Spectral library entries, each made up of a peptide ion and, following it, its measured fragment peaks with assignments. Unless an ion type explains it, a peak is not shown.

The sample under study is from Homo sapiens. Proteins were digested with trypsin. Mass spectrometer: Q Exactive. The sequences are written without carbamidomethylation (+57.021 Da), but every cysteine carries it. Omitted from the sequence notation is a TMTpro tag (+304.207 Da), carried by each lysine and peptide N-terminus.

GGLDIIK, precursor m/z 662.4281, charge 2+
	(532.341, 19) b3
	(564.405, 41) y2
	(647.368, 100) b4
	(677.487, 72) y3
	(760.452, 61) b5
	(792.515, 15) y4
	(873.536, 83) b6
Estimated confidence: 0.85
Alternative assignments: GGLDILK 0.10

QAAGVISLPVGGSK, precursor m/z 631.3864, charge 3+
	(305.212, 10) cleaved tag
	(451.318, 26) y1
	(538.349, 12) y2
	(575.345, 17) b3
	(595.368, 14) y3
	(652.391, 44) y4
	(731.435, 72) b5
	(848.514, 100) y6
	(913.539, 77) b7-H2O
	(931.547, 26) b7
Estimated confidence: 0.99

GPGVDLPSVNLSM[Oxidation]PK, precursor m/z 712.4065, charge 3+
	(398.202, 14) internal PSVN
	(451.318, 53) y1
	(505.284, 1) y6 2+
	(511.286, 6) internal PSVNL
	(516.309, 3) b3
	(548.371, 100) y2
	(554.817, 3) y7 2+
	(631.407, 5) y3-CH4SO
	(695.406, 9) y3
	(718.440, 10) y4-CH4SO
	(730.403, 57) b5
	(782.437, 24) y4
	(815.492, 3) a6
	(843.487, 95) b6
	(945.566, 5) y6-CH4SO
	(1009.562, 14) y6
	(1027.571, 11) b8
	(1108.629, 4) y7
	(1126.641, 11) b9
	(1240.684, 11) b10
Estimated confidence: 0.99

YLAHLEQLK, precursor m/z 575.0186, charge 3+
	(451.316, 52) y1
	(468.273, 6) b1
	(564.402, 35) y2
	(581.359, 24) b2
	(652.397, 100) b3
	(692.460, 34) y3
	(761.460, 9) a4
	(789.456, 26) b4
	(803.494, 7) y4-H2O
	(821.503, 36) y4
	(934.588, 15) y5
Estimated confidence: 0.99